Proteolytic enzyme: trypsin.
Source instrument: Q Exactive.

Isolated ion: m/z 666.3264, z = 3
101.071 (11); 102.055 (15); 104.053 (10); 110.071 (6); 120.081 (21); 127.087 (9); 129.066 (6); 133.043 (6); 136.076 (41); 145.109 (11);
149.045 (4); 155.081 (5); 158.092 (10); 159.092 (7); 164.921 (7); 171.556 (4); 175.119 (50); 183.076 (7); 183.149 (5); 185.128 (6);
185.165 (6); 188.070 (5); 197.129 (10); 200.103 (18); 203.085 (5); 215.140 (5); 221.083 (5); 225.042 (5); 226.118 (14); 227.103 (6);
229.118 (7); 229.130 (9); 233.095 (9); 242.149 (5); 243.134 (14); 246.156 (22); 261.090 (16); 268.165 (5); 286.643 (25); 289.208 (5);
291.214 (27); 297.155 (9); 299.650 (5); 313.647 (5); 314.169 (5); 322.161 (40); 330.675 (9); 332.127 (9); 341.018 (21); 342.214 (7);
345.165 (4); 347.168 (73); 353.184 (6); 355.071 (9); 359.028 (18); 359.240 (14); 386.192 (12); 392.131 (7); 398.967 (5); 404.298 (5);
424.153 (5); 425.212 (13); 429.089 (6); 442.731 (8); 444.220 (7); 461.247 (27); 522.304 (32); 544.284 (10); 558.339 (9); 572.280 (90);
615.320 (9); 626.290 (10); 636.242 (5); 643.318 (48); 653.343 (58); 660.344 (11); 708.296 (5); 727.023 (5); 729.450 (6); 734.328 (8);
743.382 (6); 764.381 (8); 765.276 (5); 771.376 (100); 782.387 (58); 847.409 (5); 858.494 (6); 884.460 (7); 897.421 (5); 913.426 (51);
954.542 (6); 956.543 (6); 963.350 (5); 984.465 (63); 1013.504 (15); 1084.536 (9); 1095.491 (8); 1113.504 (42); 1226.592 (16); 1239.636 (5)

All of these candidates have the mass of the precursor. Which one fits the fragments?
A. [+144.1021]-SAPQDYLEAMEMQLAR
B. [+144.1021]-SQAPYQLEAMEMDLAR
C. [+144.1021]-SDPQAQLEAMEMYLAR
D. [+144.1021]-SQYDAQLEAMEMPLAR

Final answer: C, [+144.1021]-SDPQAQLEAMEMYLAR. Matches among the b and y ions: 4 for A, 3 for B, 18 for C and 4 for D.

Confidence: 0.99
Interpreted peaks: imm(Q) 101.071, imm(E) 102.055, imm(M) 104.053, imm(Y) 136.076, whole tag 145.109, y1-NH3 158.092, y1 175.119, internal-LA 185.128, internal-QA 200.103, internal-AM 203.085, internal-LE-CO 215.140, internal-PQ 226.118, y2-NH3 229.130, internal-ME-CO 233.095, internal-QL 242.149, internal-LE 243.134, y2 246.156, internal-ME 261.090, internal-PQA 297.155, internal-LEA 314.169, internal-EAM 332.127, y3-NH3 342.214, b2 347.168, y3 359.240, internal-MEM 392.131, internal-EMY 424.153, internal-PQAQ 425.212, b3 444.220, y4 522.304, a4 544.284, b4 572.280, a5 615.320, b5-NH3 626.290, b5 643.318, y5 653.343, a6 743.382, y6-H2O 764.381, b6 771.376, y6 782.387, b7 884.460, y7 913.426, y8 984.465, b8 1013.504, b9 1084.536, y9-H2O 1095.491, y9 1113.504, y10 1226.592